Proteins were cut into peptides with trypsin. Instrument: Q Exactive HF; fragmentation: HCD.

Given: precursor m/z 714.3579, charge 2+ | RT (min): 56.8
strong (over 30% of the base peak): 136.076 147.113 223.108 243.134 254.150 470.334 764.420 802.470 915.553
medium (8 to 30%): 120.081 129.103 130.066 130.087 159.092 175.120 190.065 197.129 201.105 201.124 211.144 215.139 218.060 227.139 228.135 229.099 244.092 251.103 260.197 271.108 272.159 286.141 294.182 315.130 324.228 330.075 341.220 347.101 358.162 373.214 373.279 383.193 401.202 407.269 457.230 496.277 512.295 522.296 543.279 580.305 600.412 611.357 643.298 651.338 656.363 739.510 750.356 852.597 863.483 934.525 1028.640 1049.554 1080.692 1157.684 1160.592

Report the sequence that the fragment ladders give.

The neutral mass of the precursor (m/z 714.3579, 2+) is 1426.701 Da.

y fragments, read from the C-terminus, starting with one water and one proton (19.018):
y1 147.113: +128.095 = K
y2 294.182: +147.069 = F
y3 407.269: +113.087 = L/I
y4 522.296: +115.027 = D
y5 651.338: +129.042 = E
y6 764.420: +113.082 = L/I
y7 863.483: +99.063 = V
y8 934.525: +71.042 = A
y9 1049.554: +115.029 = D
From the final y ion to the whole peptide (MH+): 378.15 = an open gap

Together the steps give {378.15}DAVLEDLFK, with each open stretch written as its mass. L stands for leucine or isoleucine, which have the same mass.

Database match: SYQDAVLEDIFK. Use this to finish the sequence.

SYQ accounts for the 378.15 gap (calc. 378.154).
Total: 1426.698 Da calculated, 1426.701 Da from the precursor.

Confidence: 99%
Interpreted peaks: {"y1 +K": 147.113, "y2 +F": 294.182, "y3 +I": 407.269, "y4 +D": 522.296, "y5 +E": 651.338, "y6 +L": 764.420, "y7 +V": 863.483, "y8 +A": 934.525, "y9 +D": 1049.554, "b2 +SY": 251.103, "y1-H2O": 129.103, "y1-NH3": 130.087, "y10-NH3": 1160.592, "y10-H2O^2+": 580.305, "a2": 223.108, "internal DAV": 286.141, "internal QDA": 315.130, "internal LED": 358.162, "internal VLED": 457.230, "F immonium": 120.081, "Y immonium": 136.076}
Likely also present: GTIEILSDVQLIK (2+, m/z 714.92): y2 260.197, b3 272.159, y3 373.279, b4 401.202, y5 600.412, y7 802.470, y8 915.553, y9 1028.640, y10 1157.684